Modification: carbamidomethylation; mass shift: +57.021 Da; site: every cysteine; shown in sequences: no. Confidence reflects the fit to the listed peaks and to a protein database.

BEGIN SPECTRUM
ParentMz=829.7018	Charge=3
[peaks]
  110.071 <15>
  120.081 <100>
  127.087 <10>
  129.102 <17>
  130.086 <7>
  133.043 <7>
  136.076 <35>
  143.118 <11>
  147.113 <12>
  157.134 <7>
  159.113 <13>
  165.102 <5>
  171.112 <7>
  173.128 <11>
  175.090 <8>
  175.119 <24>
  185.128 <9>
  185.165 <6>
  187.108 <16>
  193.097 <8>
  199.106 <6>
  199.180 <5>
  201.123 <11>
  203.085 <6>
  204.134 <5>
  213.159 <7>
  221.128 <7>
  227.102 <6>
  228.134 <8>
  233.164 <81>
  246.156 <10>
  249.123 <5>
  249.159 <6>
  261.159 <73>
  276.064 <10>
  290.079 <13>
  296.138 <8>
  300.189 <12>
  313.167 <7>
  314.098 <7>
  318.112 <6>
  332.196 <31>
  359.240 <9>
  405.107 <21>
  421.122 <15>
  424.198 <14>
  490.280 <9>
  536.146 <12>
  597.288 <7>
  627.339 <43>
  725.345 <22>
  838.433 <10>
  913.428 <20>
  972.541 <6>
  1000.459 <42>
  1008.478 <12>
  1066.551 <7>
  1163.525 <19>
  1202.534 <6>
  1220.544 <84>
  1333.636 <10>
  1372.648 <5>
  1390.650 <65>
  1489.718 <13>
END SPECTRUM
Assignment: FLAMDCEMVGIGYSGNDHMLAR
Estimated probability: 99%
Other possibilities: none found
Error: -0.6 ppm
Cleavages seen: 14 of 21
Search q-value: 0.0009
Measured neutral mass: 2486.084 Da
Assigned peaks:
mz,ion
110.07,imm(H)
120.08,imm(F)
133.04,imm(C(cam))
136.08,imm(Y)
143.12,internal-GI-CO
157.13,internal-LA-CO
171.11,internal-GI
175.09,internal-AM-CO
175.12,y1
185.13,internal-LA
203.09,internal-AM
228.13,internal-GIG
233.16,a2
246.16,y2
261.16,b2
276.06,internal-DC
290.08,internal-CE
318.11,internal-AMD
332.20,b3
359.24,y3
405.11,internal-DCE
421.12,internal-CEM
490.28,y4
536.15,internal-MDCE
627.34,y5
725.35,y6-NH3
913.43,y8
1000.46,y9
1163.53,y10
1202.53,y11-H2O
1220.54,y11
1333.64,y12
1372.65,y13-H2O
1390.65,y13
1489.72,y14

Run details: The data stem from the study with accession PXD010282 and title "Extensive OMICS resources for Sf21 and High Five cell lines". The study's record names Spodoptera frugiperda and Trichoplusia ni. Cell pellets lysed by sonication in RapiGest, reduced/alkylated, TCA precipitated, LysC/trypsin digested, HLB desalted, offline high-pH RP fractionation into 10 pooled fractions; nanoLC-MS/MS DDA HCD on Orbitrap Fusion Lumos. Proteolysis was carried out with trypsin. Charge deconvolution was applied to those fragments whose charge was readable.